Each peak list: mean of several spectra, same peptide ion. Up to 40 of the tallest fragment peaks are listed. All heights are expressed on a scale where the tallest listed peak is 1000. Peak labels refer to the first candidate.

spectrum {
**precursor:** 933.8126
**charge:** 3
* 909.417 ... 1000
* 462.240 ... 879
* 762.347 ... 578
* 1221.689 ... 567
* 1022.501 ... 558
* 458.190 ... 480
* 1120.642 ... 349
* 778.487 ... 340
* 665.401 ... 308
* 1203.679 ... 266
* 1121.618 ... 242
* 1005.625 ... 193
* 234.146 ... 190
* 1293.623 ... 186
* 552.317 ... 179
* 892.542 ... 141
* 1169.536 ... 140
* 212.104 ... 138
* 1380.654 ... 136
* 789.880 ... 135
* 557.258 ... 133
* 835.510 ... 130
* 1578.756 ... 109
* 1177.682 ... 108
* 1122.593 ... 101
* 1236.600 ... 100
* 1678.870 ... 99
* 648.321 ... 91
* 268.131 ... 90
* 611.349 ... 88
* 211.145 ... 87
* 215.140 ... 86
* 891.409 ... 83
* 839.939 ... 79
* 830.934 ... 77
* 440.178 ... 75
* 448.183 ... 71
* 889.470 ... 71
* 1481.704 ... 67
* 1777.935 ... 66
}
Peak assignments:
234.15 → y2
462.24 → y4
762.35 → y7
909.42 → y8
1022.50 → y9
1236.60 → y11
1293.62 → y12
1380.65 → y13
1481.70 → y14
1578.76 → y15
789.88 → y15 2+
552.32 → b5
665.40 → b6
778.49 → b7
835.51 → b8
1120.64 → b11
1221.69 → b12
611.35 → b12 2+
1678.87 → b17
839.94 → b17 2+
1777.94 → b18
889.47 → b18 2+
891.41 → y8-H2O
1203.68 → b12-H2O
830.93 → b17-H2O 2+
215.14 → internal TL
448.18 → internal FN[Deamidated]GQ
458.19 → internal PTSGD
557.26 → internal PTSGDV
Putative peptide: STLLHLLGGLDTPTSGDVIFN[Deamidated]GQPMSK (0.99)
PTMs: deamidation on N21
Calculated monoisotopic mass: 2798.4160 Da
Intensity explained: 84%
Cleavages seen: 16 of 26
Protein: Lipoprotein-releasing system ATP-binding protein LolD (lolD, P75957)
Protein's organism: Escherichia coli
Stretches of unproven order: S1-H5, G9-D11, N21-Q23, P24-M25, S26-K27

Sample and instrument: The sample material stems from Escherichia coli. For these spectra the fragmentation method was HCD.